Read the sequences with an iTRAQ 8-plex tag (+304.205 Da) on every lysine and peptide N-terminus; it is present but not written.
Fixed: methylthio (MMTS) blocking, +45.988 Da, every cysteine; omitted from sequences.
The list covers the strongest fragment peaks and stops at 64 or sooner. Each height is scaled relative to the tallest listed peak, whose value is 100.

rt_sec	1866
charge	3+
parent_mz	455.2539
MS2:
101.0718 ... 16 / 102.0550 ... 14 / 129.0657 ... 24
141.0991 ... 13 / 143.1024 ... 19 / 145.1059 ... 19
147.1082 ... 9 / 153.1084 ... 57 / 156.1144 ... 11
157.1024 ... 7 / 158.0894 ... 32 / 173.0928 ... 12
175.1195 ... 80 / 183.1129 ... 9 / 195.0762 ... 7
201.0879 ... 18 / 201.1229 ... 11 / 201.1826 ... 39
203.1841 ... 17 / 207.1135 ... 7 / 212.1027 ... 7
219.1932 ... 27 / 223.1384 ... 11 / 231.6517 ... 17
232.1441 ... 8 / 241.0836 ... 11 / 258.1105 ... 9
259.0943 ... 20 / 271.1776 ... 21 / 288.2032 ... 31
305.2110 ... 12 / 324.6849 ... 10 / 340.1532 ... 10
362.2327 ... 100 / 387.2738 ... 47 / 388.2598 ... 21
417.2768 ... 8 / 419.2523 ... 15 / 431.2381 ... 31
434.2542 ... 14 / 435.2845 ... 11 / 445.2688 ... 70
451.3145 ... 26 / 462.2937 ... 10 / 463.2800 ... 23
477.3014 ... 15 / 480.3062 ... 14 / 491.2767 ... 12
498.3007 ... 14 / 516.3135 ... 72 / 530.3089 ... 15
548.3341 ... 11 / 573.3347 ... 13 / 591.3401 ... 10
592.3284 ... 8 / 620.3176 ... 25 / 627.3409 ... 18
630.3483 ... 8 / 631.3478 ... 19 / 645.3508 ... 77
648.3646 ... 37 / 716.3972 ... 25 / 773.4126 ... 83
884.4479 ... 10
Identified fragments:
  175.1195 y(1) +R
  288.2032 y(2) +L
  387.2738 y(3) +V
  516.3135 y(4) +E
  645.3508 y(5) +E
  716.3972 y(6) +A
  773.4126 y(7) +G
  362.2327 b(1) +G
  463.2800 b(2) +T
  591.3401 b(3) +Q
  648.3646 b(4) +G
  158.0894 y(1)-NH3
  271.1776 y(2)-NH3
  498.3007 y(4)-H2O
  627.3409 y(5)-H2O
  884.4479 y(8)-NH3
  445.2688 b(2)-H2O
  573.3347 b(3)-H2O
  630.3483 b(4)-H2O
  631.3478 b(4)-NH3
  435.2845 a(2)
  129.0657 GA internal
  173.0928 AE-CO internal
  201.0879 AE internal
  241.0836 EE-H2O internal
  258.1105 GAE internal
  259.0943 EE internal
  101.0718 imm. Q
  102.0550 imm. E
  305.2110 cleaved tag
Top candidate: GTQGAEEVLR (confidence 99%)
PTMs: only the fixed ones
Molecular formula: C50[13C]7H98N17[15N]O20
Error: -0.8 ppm
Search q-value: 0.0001
Source protein: Plectin (PLEC, Q15149)
Organism: Homo sapiens

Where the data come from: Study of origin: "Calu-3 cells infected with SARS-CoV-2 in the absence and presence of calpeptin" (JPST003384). The sample comes from Homo sapiens. The sample: strain: Calu-3; material: cells. The protease here was trypsin. MS/MS acquired on TripleTOF 5600.